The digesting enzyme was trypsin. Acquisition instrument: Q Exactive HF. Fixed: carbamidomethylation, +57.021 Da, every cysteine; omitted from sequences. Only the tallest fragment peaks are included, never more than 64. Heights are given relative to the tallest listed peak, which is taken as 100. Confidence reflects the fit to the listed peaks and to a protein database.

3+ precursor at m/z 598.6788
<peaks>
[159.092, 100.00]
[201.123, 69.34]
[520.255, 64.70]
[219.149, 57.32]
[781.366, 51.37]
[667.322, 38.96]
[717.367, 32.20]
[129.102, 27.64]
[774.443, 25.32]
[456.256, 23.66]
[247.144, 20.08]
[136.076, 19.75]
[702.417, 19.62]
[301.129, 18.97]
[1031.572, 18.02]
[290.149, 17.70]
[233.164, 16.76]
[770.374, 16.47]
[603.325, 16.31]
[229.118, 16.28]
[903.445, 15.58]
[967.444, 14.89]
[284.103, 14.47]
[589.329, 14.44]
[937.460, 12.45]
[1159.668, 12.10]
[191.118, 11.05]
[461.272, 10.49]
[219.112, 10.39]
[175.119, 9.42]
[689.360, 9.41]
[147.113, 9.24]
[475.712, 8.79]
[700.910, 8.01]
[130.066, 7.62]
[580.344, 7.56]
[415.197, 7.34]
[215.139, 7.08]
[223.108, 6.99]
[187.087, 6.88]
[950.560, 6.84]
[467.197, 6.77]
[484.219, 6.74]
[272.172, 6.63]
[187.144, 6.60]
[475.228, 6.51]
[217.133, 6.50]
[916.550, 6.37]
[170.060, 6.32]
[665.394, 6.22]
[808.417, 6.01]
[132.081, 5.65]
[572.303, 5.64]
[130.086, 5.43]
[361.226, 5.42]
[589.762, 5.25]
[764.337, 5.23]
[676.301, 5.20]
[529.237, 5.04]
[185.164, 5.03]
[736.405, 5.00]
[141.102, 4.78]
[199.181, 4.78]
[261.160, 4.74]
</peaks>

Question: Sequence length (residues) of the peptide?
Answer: Residues: 16.

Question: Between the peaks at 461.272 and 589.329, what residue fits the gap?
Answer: That is a gap of 128.057, so it matches glutamine (Q) (residue mass 128.059).

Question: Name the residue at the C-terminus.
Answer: Lysine, i.e. K.

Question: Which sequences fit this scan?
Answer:
1. FVFAAVKDTILQSNLK | almost certain, 99%

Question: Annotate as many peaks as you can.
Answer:
219.15 → a2
129.10 → y1-H2O
774.44 → y14²⁺
247.14 → b2
702.42 → y6
1031.57 → y9
290.15 → int(FAA)
589.33 → y5
1159.67 → y10
461.27 → y4
147.11 → y1
700.91 → y13²⁺
580.34 → y10²⁺
916.55 → y8
665.39 → y12²⁺
572.30 → y5-NH3
130.09 → y1-NH3
Looks chimeric with: DLWNFPM[Oxidation]TR, 2+, precursor 598.28. Ions: y1 175.12, b2 229.12, b3 415.20, y4 520.26, b4 529.24, y5 667.32, y6 781.37, y7 967.44